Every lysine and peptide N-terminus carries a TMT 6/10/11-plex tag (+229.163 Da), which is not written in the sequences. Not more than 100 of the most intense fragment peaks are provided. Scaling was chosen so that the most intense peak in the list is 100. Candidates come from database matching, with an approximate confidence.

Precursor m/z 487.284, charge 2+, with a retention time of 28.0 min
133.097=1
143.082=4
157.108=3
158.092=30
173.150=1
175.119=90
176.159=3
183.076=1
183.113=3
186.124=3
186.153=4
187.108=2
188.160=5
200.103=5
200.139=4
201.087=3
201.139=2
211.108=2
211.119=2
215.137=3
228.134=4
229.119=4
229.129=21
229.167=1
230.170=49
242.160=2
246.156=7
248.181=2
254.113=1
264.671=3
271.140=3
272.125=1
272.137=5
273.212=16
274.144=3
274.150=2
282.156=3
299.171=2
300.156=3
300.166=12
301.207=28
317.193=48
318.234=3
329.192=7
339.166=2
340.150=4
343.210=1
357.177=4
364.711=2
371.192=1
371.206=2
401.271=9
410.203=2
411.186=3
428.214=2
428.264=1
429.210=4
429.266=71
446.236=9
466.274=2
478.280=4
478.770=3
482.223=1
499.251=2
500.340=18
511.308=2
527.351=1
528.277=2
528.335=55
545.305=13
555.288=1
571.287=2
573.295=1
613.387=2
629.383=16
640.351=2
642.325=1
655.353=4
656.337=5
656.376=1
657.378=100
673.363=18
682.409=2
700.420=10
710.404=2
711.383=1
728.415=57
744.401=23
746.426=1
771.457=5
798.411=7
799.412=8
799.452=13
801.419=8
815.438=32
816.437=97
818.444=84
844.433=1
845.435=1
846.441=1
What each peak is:
* 143.082 = int AA
* 157.108 = y1-H2O
* 158.092 = y1-NH3
* 175.119 = y1
* 183.076 = int EA-H2O
* 200.139 = int QV-CO
* 201.087 = int EA
* 211.108 = int VE-H2O
* 228.134 = int QV
* 229.119 = int VE
* 229.129 = y2-NH3
* 230.170 = whole tag
* 246.156 = y2
* 254.113 = int EAA-H2O
* 272.125 = int EAA
* 273.212 = a1
* 300.156 = int VEA
* 300.166 = y3-NH3
* 301.207 = b1
* 317.193 = y3
* 339.166 = int QVE-H2O
* 357.177 = int QVE
* 371.192 = int VEAA
* 401.271 = a2
* 428.214 = int QVEA
* 429.210 = y4-NH3
* 429.266 = b2
* 446.236 = y4
* 478.280 = precursor-H2O 2+
* 478.770 = precursor-NH3 2+
* 500.340 = a3
* 511.308 = b3-NH3
* 528.277 = y5-NH3
* 528.335 = b3
* 545.305 = y5
* 629.383 = a4
* 640.351 = b4-NH3
* 655.353 = y6-H2O
* 656.337 = y6-NH3
* 657.378 = b4
* 673.363 = y6
* 700.420 = a5
* 710.404 = b5-H2O
* 711.383 = b5-NH3
* 728.415 = b5
* 771.457 = a6
* 799.452 = b6
What it could be:
  AQVEAAR, 99%
PTMs: only the fixed ones
Theoretical neutral mass: 972.5555 Da
Intensity explained: 68%
Precursor neutral mass: 972.553 Da
Order not shown by the fragments: none

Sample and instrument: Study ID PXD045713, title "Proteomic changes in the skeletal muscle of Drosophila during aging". Organism(s): Drosophila melanogaster. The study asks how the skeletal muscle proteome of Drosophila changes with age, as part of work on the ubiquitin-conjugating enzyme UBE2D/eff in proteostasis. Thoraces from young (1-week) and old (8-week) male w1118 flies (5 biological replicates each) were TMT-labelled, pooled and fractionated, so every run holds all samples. Sample conditions: run type: fraction series; strain: w1118; material: thorax (skeletal muscle), male; mixed conditions: age 1 week and 8 weeks; fraction: 3. The protease used was trypsin. Run on Orbitrap Fusion, fragmented with HCD.